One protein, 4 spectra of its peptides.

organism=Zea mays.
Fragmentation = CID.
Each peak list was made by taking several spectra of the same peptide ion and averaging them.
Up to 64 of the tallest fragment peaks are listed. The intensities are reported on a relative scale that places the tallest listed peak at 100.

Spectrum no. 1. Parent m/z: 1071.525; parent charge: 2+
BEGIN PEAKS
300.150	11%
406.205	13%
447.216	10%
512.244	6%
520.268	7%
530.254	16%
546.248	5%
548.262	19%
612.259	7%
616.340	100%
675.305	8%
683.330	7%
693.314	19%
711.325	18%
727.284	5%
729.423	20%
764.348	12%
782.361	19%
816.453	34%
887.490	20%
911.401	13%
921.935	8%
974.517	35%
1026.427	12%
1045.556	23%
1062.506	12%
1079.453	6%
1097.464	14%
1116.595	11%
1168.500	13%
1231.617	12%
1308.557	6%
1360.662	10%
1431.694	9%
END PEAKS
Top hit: EAVFTYAEDAASASLPLMQK
Confidence: very strong, 99%
Other candidates: nothing close
Fragment annotation: 616.340: y5; 974.517: y9; 816.453: y7; 1045.556: y10; 729.423: y6; 887.490: y8; 693.314: b6-H2O; 782.361: b7; 548.262: b5; 711.325: b6; 530.254: b5-H2O; 1097.464: b10; 911.401: b8; 406.205: y3; 1168.500: b11; 1231.617: y12; 764.348: b7-H2O; 1062.506: precursor-H2O^2; 1026.427: b9; 300.150: b3; 1116.595: y11; 447.216: b4; 1360.662: y13; 1431.694: y14; 921.935: y17^2; 520.268: a5; 683.330: a6; 1079.453: b10-H2O; 1308.557: b13-H2O

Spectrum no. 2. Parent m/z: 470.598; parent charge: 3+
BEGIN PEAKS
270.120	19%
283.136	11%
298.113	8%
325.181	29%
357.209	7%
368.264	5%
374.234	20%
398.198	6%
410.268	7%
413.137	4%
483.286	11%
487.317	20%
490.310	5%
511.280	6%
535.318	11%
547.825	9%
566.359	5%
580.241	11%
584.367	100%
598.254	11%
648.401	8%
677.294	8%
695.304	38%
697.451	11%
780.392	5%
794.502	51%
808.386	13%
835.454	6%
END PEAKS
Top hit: EWDGKPLPINIK
Confidence: very strong, 99%
Other candidates: nothing close
Fragment annotation: 584.367: y5; 794.502: y7; 695.304: b6-H2O; 325.181: internal PIN; 487.317: y4; 374.234: y3; 808.386: b7-H2O; 697.451: y6; 535.318: internal PLPIN; 598.254: b5-H2O; 547.825: y10^2; 648.401: internal PLPINI; 298.113: b2-H2O; 357.209: y3-NH3; 398.198: internal DGKP; 490.310: y9^2; 413.137: b3-H2O

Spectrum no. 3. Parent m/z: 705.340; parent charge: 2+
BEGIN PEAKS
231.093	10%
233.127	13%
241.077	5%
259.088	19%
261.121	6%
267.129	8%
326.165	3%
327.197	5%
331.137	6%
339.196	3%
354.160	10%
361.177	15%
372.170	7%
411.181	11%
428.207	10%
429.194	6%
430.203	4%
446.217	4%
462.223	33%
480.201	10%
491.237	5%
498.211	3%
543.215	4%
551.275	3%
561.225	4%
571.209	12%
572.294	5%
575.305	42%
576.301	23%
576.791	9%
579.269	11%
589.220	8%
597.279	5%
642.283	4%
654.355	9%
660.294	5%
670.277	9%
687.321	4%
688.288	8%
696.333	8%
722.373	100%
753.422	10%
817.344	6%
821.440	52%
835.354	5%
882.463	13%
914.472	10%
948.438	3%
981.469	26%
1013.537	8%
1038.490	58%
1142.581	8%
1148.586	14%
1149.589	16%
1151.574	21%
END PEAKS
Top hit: EELGC(cam)VFLTGER
Confidence: very strong, 99%
Other candidates: nothing close
Fragment annotation: 722.373: y6; 1038.490: y9; 821.440: y7; 575.305: y5; 462.223: y4; 981.469: y8; 576.301: y5 M+1; 1151.574: y10; 259.088: b2; 361.177: y3; 571.209: b5-H2O; 411.181: b4-H2O; 354.160: b3-H2O; 231.093: a2; 670.277: b6-H2O; 688.288: b6; 696.333: precursor-H2O^2; 589.220: b5; 372.170: b3; 331.137: internal LGC(cam); 429.194: b4; 817.344: b7-H2O; 491.237: y8^2; 241.077: b2-H2O; 835.354: b7; 660.294: a6; 430.203: internal LGC(cam)V; 561.225: a5; 948.438: b8

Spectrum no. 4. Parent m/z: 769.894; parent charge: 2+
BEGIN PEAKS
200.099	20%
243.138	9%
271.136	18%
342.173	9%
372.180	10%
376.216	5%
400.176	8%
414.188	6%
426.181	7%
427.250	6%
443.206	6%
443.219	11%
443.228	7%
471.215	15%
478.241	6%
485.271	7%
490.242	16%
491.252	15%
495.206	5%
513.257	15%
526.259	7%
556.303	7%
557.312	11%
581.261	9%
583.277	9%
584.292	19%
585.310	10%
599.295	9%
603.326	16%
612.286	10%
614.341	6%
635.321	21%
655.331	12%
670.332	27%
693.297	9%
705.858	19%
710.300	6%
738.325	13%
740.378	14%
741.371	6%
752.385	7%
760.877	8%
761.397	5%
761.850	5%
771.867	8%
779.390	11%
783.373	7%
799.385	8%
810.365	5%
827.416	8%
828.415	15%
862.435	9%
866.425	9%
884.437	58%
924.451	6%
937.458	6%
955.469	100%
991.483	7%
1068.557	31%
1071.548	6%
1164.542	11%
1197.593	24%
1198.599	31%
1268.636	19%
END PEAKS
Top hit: GAAAAELAGSHLDEVK
Confidence: very strong, 99%
Other candidates: nothing close
Fragment annotation: 955.469: y9; 884.437: y8; 1198.599: y11 M+1; 1068.557: y10; 670.332: y13^2; 1197.593: y11; 200.099: b3; 1268.636: y12; 584.292: b7; 705.858: y14^2; 271.136: b4; 490.242: y4; 603.326: y5; 471.215: b6; 740.378: y6; 655.331: b8; 1164.542: b13; 443.219: a6; 585.310: y5-H2O; 866.425: y8-H2O; 342.173: b5; 243.138: a4; 599.295: y11^2; 760.877: precursor-H2O^2; 827.416: y7; 799.385: b10; 556.303: a7; 526.259: y10-NH3^2; 478.241: y9^2; 741.371: y15^2; 937.458: y9-H2O; 495.206: internal HLDE

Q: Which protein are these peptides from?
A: Phenylalanine/tyrosine ammonia-lyase (PAL1, Q8VXG7).

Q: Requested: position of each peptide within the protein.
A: GAAAAELAGSHLDEVK (16-31), EAVFTYAEDAASASLPLMQK (560-579), EELGCVFLTGER (651-662), EWDGKPLPINIK (692-703).

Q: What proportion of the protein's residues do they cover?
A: Sequence coverage: 60/703 residues, 9%.